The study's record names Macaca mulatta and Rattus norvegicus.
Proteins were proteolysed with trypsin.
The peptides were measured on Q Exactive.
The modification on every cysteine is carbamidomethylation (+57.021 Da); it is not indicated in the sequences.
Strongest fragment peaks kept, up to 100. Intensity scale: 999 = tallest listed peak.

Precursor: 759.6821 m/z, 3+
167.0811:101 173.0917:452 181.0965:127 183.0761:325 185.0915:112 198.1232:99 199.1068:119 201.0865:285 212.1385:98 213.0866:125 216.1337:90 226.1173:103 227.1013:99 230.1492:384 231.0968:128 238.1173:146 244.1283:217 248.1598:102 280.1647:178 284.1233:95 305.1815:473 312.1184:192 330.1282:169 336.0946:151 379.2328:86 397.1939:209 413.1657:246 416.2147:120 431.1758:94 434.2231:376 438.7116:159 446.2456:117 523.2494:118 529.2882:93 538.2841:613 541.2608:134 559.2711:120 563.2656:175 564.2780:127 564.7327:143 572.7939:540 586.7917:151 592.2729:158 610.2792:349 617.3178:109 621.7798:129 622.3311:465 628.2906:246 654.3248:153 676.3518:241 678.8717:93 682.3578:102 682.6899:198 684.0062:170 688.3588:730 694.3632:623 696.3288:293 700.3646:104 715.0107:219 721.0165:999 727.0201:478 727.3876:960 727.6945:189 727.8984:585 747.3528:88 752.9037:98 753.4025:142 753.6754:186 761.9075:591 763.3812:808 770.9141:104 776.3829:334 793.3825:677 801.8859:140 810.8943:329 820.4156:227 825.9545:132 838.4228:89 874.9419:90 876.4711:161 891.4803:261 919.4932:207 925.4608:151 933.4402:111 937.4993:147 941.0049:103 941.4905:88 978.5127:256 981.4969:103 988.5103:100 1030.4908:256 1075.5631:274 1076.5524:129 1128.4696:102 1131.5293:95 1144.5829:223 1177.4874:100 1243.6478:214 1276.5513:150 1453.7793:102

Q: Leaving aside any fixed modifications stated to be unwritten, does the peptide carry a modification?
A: Yes, specifically phosphorylation on S6 and phosphorylation on S10.

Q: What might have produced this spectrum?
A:
1) EAETKS(+79.97)PLVS(+79.97)PSKSLEEGTK - 99%

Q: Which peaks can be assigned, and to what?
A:
248.1598 → y2
305.1815 → y3
434.2231 → y4
563.2656 → y5
676.3518 → y6
763.3812 → y7
891.4803 → y8
446.2456 → y8²⁺
978.5127 → y9
1075.5631 → y10
538.2841 → y10²⁺
621.7798 → y11²⁺
776.3829 → y14²⁺
201.0865 → b2
330.1282 → b3
431.1758 → b4
559.2711 → b5
230.1492 → y2-H2O
416.2147 → y4-H2O
1144.5829 → y11-H3PO4
572.7939 → y11-H3PO4²⁺
1243.6478 → y12-H3PO4
622.3311 → y12-H3PO4²⁺
678.8717 → y13-H3PO4²⁺
1453.7793 → y14-H3PO4
810.8943 → y15-H3PO4²⁺
874.9419 → y16-H3PO4²⁺
925.4608 → y17-H3PO4²⁺
183.0761 → b2-H2O
312.1184 → b3-H2O
413.1657 → b4-H2O
541.2608 → b5-H2O
628.2906 → b6-H3PO4
838.4228 → b8-H3PO4
937.4993 → b9-H3PO4
173.0917 → a2
727.0201 → p-H3PO4³⁺
753.6754 → p-H2O³⁺
167.0811 → int. PS-H2O
185.0915 → int. PS
198.1232 → int. SK-H2O
213.0866 → int. ET-H2O
216.1337 → int. SK
231.0968 → int. ET

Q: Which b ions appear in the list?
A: b2, b3, b4 and b5.

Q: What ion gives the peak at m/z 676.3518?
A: The annotation at m/z 676.3518 is y6, which stands for the last 6 residues (LEEGTK), charge 1+.

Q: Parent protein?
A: Adducin 2 (ADD2, F7CGX1, Macaca mulatta), residues 608 to 627.

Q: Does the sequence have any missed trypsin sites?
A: 2 missed: after K5 and K13.